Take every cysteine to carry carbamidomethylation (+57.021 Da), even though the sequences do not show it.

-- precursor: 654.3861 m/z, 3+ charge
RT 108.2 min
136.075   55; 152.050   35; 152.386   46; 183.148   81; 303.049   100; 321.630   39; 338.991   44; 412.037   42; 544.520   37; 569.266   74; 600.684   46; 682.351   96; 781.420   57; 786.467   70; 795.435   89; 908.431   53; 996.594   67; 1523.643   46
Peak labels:
ion	m/z
y7	786.467
y9 +PL	996.594
b6	682.351
b7 +I	795.435
a2	183.148
Rank 1: LPGWEVIVAPLEAVQLVK
Confidence: 60%
Alternatives: other, probability 40%
Observed mass: 1960.136 Da

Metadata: The sample was digested using trypsin. Instrument of acquisition: Q Exactive HF.